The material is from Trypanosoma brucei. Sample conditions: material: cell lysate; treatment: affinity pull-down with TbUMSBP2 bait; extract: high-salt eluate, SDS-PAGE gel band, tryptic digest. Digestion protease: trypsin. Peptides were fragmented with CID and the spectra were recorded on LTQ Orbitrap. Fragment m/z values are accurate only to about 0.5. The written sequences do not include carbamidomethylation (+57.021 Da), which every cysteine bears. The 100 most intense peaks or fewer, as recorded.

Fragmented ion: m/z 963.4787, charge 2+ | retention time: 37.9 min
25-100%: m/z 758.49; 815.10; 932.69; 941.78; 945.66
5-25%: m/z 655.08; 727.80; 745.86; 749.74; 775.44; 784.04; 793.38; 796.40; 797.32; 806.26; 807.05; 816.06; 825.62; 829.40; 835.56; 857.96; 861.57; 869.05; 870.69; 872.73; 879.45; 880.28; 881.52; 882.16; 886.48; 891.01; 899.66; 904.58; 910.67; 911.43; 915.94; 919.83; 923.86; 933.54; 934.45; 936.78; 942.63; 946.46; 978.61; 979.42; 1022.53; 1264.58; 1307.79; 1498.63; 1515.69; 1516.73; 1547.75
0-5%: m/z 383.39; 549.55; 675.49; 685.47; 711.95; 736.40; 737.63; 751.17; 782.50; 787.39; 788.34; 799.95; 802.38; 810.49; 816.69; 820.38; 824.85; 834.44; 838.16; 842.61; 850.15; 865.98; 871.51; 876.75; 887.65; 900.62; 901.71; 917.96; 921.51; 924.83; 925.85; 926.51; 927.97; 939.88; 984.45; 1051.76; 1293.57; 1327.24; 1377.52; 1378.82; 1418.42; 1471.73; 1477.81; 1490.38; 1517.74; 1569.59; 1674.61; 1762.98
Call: APELPPYTDELLLTTSK and a calcium ion in place of two protons (+37.947 Da), position not fixed by the fragments
Confidence: probable
Neutral mass: 1924.943 Da
Fragment matches: 758.49 y13^2 or y7-NH3, 775.44 y7, 815.10 y14^2, 879.45 y15^2, 886.48 y8-H2O, 887.65 y8-H2O+i, 904.58 y8, 1022.53 b9, 1264.58 b11, 1377.52 b12, 1498.63 y13-NH3, 1515.69 y13, 1516.73 y13+i, 1674.61 b15-H2O